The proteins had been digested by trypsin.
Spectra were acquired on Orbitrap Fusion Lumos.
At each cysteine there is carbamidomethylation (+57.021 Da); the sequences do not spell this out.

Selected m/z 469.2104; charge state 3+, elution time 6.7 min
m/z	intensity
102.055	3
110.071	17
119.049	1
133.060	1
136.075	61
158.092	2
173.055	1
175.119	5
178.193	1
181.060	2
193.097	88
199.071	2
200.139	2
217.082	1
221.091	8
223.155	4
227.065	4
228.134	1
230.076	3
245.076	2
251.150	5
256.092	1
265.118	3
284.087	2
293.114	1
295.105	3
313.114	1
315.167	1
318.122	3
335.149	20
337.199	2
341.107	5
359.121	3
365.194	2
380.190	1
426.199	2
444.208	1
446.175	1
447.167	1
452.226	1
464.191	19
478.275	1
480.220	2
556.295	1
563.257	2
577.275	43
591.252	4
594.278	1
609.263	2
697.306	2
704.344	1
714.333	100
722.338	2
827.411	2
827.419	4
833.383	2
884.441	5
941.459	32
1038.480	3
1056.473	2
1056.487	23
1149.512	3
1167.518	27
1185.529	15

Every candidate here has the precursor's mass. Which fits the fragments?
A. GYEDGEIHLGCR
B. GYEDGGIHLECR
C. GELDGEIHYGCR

Option B. Per candidate, the matched b and y ions number 7 for A, 11 for B and 4 for C.

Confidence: confident
Fragment ions: E immonium 102.055, H immonium 110.071, Y immonium 136.075, y1-NH3 158.092, DG internal 173.055, y1 175.119, a2 193.097, ED-CO internal 217.082, b2 221.091, IH-CO internal 223.155, ED-H2O internal 227.065, GGI internal 228.134, DGG internal 230.076, ED internal 245.076, IH internal 251.150, YE-CO internal 265.118, YE internal 293.114, y2-NH3 318.122, y2 335.149, EDGG internal 359.121, GGIH internal 365.194, HLE internal 380.190, y3-H2O 446.175, y3-NH3 447.167, y3 464.191, y4 577.275, y5-NH3 697.306, y5 714.333, y6 827.419, y7 884.441, y8 941.459, y9-H2O 1038.480, y9 1056.487, y10-H2O 1167.518, y10 1185.529